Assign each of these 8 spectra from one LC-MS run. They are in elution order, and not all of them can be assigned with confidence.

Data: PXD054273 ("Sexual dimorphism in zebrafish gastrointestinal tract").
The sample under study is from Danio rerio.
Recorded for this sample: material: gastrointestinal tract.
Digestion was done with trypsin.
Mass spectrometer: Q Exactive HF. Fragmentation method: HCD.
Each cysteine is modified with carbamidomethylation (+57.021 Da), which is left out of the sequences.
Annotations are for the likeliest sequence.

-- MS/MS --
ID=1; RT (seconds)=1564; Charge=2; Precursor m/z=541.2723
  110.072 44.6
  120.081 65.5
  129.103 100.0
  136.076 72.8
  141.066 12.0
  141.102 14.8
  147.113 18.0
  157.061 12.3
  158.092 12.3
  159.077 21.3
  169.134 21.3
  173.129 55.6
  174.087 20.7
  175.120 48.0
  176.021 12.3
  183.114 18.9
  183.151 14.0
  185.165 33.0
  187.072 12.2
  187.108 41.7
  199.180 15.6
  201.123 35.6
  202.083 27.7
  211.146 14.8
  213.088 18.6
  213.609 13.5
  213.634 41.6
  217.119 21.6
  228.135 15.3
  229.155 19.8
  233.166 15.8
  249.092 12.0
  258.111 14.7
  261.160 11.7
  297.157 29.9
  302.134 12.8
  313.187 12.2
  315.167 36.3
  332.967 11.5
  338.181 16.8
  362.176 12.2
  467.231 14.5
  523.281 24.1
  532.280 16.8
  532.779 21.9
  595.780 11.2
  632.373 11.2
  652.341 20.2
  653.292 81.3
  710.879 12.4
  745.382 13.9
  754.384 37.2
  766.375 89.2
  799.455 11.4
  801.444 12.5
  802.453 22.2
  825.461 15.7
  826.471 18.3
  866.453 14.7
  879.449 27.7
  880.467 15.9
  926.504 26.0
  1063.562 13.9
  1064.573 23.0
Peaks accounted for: {"y1 +R": 175.120, "y2 +Y": 338.181, "y3 +E": 467.231, "y5 +GE": 653.292, "y6 +I": 766.375, "b2 +NS": 202.083, "b3 +I": 315.167, "y1-NH3": 158.092, "b3-H2O": 297.157, "a2": 174.087, "imm(Y)": 136.076}
Shortlist:
- NSIIGEEYR via the M+1 peak [99%]
Species: Danio rerio
Neutral mass: 1080.530 Da (M+1 peak)

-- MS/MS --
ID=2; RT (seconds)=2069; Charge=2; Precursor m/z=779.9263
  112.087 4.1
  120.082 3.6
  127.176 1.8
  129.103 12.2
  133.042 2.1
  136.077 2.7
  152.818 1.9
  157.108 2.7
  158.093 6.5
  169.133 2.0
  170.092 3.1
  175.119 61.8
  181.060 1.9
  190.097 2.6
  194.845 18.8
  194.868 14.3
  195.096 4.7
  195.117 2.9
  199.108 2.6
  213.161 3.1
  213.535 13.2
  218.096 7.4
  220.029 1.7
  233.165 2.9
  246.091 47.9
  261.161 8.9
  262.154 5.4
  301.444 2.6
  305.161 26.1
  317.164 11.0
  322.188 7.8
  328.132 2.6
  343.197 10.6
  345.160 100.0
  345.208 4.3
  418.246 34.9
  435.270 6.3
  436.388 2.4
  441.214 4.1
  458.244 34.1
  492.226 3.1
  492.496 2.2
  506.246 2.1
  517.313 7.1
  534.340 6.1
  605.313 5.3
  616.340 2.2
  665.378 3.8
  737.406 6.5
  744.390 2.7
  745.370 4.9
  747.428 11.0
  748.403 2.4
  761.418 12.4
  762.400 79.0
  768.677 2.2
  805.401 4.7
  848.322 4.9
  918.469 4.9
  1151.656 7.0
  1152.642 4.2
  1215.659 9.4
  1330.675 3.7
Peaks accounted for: {"y1 +R": 175.119, "y6": 805.401, "y7 +L": 918.469, "y10 +PSL": 1215.659, "y11 +D": 1330.675, "b3 +KVD": 343.197, "y1-H2O": 157.108, "y1-NH3": 158.093, "y10-CH4SO": 1151.656, "parent-CH4SO(2+)": 747.428, "imm(R-NH3)": 112.087}
Shortlist:
- KVDPSLLQIM(ox)NQR via the M+1 peak [55%]
- something else [45%]
Neutral mass: 1557.838 Da (M+1 peak)

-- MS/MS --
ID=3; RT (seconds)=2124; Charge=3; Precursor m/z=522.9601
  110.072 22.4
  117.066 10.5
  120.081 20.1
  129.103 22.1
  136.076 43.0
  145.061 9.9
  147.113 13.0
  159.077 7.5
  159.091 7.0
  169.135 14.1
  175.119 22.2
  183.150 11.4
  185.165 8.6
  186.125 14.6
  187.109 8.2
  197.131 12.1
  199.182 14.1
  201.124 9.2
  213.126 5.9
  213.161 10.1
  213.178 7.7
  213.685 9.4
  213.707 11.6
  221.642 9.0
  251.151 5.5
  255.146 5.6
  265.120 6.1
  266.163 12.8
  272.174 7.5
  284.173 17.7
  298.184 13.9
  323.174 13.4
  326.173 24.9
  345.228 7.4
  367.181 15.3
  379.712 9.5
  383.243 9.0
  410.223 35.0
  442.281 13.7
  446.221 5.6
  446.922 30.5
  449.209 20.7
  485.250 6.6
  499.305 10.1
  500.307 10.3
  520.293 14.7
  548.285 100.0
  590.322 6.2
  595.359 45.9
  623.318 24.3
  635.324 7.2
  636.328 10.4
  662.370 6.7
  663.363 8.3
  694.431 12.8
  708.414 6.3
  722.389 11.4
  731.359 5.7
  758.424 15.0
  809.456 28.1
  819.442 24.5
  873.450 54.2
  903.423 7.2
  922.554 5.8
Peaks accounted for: {"y1 +K": 147.113, "y2 +H": 284.173, "y3 +V": 383.243, "y5 +P(ox)V": 595.359, "y5(2+)": 298.184, "y6 +V": 694.431, "y7 +D": 809.456, "y8 +I": 922.554, "b3 +RYE": 449.209, "b4 +V": 548.285, "b5(2+) +P": 323.174, "b6 +I": 758.424, "b6(2+)": 379.712, "b7 +D": 873.450, "y1-H2O": 129.103, "y2-H2O": 266.163, "a4": 520.293, "int VP-CO": 169.135, "int VP": 197.131, "int VP(ox)": 213.126, "int EVP": 326.173, "imm(H)": 110.072, "imm(Y)": 136.076}
Shortlist:
- RYEVPIDVP(ox)VVHK [75%]
- something else [25%]
Neutral mass: 1565.858 Da

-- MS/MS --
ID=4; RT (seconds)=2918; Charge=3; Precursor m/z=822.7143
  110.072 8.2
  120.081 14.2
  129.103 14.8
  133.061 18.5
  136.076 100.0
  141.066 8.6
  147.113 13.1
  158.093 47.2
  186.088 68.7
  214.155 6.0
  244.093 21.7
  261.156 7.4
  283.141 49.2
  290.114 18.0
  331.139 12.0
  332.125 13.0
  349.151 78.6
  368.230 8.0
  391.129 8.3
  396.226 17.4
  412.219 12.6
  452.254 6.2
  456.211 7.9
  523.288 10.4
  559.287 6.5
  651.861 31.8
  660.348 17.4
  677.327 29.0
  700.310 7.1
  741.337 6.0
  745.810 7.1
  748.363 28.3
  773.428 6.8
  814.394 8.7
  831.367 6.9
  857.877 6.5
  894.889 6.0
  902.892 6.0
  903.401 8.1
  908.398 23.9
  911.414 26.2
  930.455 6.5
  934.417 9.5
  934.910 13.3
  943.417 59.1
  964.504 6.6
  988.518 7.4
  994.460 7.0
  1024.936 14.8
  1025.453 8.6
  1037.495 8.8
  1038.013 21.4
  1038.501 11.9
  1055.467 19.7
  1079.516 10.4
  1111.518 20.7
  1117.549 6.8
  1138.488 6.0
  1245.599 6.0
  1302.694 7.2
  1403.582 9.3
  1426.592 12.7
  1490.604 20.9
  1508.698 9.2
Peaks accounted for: {"y1 +K": 147.113, "y4 +GFT": 452.254, "y5 +A": 523.288, "y6 +H": 660.348, "y7 +I": 773.428, "y9 +SQ": 988.518, "y10 +E": 1117.549, "y10(2+)": 559.287, "y12 +GA": 1245.599, "y19(2+)": 1037.495, "b2 +DQ": 244.093, "b3 +M(ox)": 391.129, "b16(2+)": 902.892, "y1-H2O": 129.103, "y15-NH3(2+)": 814.394, "imm(H)": 110.072, "imm(F)": 120.081, "b16(2+) iso1": 903.401}
Shortlist:
- DQM(ox)SQTLHFDGAESQIHAGFTK via the M+2 peak [90%]
Species: Danio rerio
Neutral mass: 2465.121 Da (M+2 peak)

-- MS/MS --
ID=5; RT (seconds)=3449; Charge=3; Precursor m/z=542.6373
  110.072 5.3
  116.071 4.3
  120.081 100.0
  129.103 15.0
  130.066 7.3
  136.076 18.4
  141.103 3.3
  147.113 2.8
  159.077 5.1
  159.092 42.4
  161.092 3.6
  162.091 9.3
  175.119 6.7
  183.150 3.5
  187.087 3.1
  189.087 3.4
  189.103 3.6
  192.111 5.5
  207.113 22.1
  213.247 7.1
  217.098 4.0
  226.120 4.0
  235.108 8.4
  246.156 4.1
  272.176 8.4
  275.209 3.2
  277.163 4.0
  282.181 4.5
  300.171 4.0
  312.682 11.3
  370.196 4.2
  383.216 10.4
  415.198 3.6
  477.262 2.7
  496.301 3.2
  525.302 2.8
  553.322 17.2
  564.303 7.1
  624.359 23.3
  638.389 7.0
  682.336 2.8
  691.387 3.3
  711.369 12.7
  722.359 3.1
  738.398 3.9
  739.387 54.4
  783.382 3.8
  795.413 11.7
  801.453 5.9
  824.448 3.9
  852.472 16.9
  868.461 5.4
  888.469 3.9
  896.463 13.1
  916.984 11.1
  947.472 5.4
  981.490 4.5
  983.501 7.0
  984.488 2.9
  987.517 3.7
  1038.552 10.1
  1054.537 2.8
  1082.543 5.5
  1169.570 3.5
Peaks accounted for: {"y1 +K": 147.113, "y2 +K": 275.209, "y5 +SSD": 564.303, "y6 +F": 711.369, "y7 +I": 824.448, "y8 +Y": 987.517, "y12(2+)": 691.387, "b5": 525.302, "b6 +L": 638.389, "b7 +Y": 801.453, "y1-H2O": 129.103, "b2-H2O": 226.120, "b3-H2O(2+)": 162.091, "int PLA": 282.181, "imm(F)": 120.081, "imm(Y)": 136.076}
Shortlist:
- DKPLALYIFSSDKK via the M+1 peak [99%]
Species: Danio rerio
Neutral mass: 1624.890 Da (M+1 peak)

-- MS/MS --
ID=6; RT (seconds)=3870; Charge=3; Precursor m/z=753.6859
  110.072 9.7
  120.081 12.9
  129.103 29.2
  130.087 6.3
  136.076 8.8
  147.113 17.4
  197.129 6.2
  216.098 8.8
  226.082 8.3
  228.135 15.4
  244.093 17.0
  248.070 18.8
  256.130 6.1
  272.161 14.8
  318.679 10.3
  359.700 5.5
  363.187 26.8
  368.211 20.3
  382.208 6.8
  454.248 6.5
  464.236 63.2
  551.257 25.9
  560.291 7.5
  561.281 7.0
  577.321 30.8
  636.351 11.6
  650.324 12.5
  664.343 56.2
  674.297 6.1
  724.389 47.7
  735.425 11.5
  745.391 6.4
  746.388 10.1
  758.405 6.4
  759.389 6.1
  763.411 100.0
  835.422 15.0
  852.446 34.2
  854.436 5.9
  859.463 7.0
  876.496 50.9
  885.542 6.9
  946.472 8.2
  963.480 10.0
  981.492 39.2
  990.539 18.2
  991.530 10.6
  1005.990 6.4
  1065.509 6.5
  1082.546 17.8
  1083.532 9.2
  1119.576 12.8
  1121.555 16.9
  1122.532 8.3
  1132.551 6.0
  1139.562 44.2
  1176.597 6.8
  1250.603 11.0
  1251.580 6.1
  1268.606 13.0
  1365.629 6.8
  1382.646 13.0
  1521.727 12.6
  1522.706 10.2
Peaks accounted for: {"y1 +K": 147.113, "y6": 758.405, "y7 +T": 859.463, "y8 +S": 946.472, "y10 +GE": 1132.551, "y13 +PYE": 1521.727, "y17(2+)": 1005.990, "b2 +SC": 248.070, "y1-H2O": 129.103, "y1-NH3": 130.087, "imm(F)": 120.081, "imm(Y)": 136.076}
Shortlist:
- SCVDFKPYEGESTYISFTK via the M+1 peak [85%]
- something else [15%]
Species: Danio rerio
Neutral mass: 2258.036 Da (M+1 peak)

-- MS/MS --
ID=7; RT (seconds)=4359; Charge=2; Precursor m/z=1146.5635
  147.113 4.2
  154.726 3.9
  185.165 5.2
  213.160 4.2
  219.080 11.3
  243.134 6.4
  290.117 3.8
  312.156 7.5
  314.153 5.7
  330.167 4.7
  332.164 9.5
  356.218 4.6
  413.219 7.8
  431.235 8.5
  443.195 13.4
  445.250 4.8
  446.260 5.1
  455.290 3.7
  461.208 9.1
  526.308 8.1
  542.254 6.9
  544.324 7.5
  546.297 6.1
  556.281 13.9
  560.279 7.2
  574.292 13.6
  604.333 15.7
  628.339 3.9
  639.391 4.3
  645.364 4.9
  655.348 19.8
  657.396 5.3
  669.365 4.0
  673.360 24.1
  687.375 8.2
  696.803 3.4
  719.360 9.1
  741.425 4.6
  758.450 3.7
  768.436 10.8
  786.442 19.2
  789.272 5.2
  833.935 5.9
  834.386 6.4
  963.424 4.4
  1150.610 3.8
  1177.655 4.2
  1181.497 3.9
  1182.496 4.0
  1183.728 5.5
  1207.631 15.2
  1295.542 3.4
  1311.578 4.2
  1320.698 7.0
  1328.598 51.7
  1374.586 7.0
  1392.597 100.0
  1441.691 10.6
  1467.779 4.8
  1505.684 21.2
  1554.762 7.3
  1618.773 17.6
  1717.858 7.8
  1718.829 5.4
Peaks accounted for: {"y1 +K": 147.113, "y4 +GLE": 446.260, "y6 +GT": 604.333, "y7 +D": 719.360, "y8 +D": 834.386, "y9 +E": 963.424, "y11 +AM(ox)": 1181.497, "y12 +N": 1295.542, "y13 +P": 1392.597, "y13(2+)": 696.803, "y14 +L": 1505.684, "y15 +L": 1618.773, "b2 +EL": 243.134, "b3 +S": 330.167, "b4 +M": 461.208, "b5 +L": 574.292, "b6 +V": 673.360, "b7 +L": 786.442, "y13-CH4SO": 1328.598, "y13-H2O": 1374.586, "y14-CH4SO": 1441.691, "b3-H2O": 312.156, "b4-H2O": 443.195, "b5-H2O": 556.281, "b6-H2O": 655.348, "b7-H2O": 768.436, "b14-H2O": 1554.762, "a5": 546.297, "a6": 645.364, "a7": 758.450, "int LV-CO": 185.165, "int LV": 213.160, "int SM": 219.080, "int LSM-H2O": 314.153, "int LSM": 332.164, "int SMLV": 431.235, "int LSML": 445.250, "y11 iso1": 1182.496}
Shortlist:
- ELSMLVLLPNAM(ox)EDDGTGLEK via the M+1 peak [99%]
Species: Danio rerio
Neutral mass: 2291.112 Da (M+1 peak)

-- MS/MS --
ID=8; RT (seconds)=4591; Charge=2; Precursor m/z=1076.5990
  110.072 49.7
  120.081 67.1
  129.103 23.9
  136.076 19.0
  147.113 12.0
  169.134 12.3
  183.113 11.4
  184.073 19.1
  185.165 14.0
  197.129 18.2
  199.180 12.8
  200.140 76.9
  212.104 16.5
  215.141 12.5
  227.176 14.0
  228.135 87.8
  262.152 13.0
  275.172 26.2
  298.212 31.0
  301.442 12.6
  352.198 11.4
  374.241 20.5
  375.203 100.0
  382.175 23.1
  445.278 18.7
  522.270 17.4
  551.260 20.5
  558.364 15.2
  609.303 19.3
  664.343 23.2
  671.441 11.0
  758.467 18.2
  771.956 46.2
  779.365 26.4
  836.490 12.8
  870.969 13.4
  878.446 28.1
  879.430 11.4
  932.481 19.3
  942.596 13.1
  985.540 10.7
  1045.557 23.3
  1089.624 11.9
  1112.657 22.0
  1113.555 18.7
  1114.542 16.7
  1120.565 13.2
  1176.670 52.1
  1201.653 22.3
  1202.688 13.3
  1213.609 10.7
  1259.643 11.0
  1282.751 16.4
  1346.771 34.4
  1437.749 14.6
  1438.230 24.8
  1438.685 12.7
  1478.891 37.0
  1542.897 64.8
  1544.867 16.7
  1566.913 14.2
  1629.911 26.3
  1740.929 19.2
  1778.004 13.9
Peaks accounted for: {"y1 +K": 147.113, "y3 +GA": 275.172, "y4 +V": 374.241, "y5 +A": 445.278, "y6 +L": 558.364, "y7 +L": 671.441, "y8 +S": 758.467, "y10 +AL": 942.596, "y11 +M(ox)": 1089.624, "y12 +S": 1176.670, "y14 +GI": 1346.771, "y16 +PV": 1542.897, "y16(2+)": 771.956, "y17 +S": 1629.911, "b2 +NI": 228.135, "b3 +F": 375.203, "b4 +F": 522.270, "b5 +S": 609.303, "y1-H2O": 129.103, "y16-CH4SO": 1478.891, "a2": 200.140, "int PV-CO": 169.134, "int PV": 197.129, "int LL-CO": 199.180, "int LL": 227.176, "int LLA": 298.212, "int FFS": 382.175, "imm(F)": 120.081}
Shortlist:
- NIFFSPVGISM(ox)ALSLLAVGAK via the M+1 peak [99%]
Neutral mass: 2151.183 Da (M+1 peak)